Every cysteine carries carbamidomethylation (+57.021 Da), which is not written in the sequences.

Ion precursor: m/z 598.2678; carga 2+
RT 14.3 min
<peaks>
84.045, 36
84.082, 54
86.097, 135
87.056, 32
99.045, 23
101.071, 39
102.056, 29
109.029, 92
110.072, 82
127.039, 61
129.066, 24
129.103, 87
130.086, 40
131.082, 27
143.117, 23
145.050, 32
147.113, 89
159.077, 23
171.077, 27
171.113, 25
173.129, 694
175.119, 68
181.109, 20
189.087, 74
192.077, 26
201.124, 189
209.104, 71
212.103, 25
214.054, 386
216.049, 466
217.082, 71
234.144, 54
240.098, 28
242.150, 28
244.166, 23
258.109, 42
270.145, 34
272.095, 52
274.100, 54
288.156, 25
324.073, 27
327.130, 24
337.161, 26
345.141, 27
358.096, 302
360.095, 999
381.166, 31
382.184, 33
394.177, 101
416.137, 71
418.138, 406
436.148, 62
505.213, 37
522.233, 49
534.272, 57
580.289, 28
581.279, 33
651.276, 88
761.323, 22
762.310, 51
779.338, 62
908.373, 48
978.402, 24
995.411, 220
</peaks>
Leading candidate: SLSEQEQCSK [99%]
Modifications: only the fixed ones | Formula: C46H78N14O21S | Intensity explained: 43% | Cleavages seen: 8 of 9 | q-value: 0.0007 | Protein: Nose resistant-to-fluoxetine protein N-terminal domain-containing protein (ndg-4, G5EF61) | Taxon: Caenorhabditis elegans
Fragment matches: {"173.129": "a2", "418.138": "int. EQC", "995.411": "y8", "201.124": "b2", "86.097": "Imm-L/I", "394.177": "y3", "147.113": "y1", "651.276": "y5", "129.103": "y1-H2O", "779.338": "y6", "84.082": "Imm-K-NH3", "234.144": "y2", "762.310": "y6-NH3", "522.233": "y4", "908.373": "y7", "130.086": "y1-NH3", "101.071": "Imm-Q", "505.213": "y4-NH3", "84.045": "Imm-E-H2O", "270.145": "b3-H2O", "381.166": "y6-H2O++", "102.056": "Imm-E", "345.141": "int. SEQ", "288.156": "b3", "327.130": "int. SEQ-H2O", "761.323": "y6-H2O"}

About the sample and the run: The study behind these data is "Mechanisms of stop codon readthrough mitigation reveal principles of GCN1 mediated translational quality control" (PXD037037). Species in the dataset: Caenorhabditis elegans and Homo sapiens. The study examines how metazoan cells clear proteins made by stop codon readthrough into the 3′UTR, involving the BAG6 chaperone complex and the ribosome collision sensor GCN1. Proteomics covers affinity pull-downs (GFP-Trap interactome and mRNA pull-down of a YFP reporter) from C. elegans and samples from human HEK293 cells. The protease used was trypsin. Data were collected with HCD fragmentation on Q Exactive HF.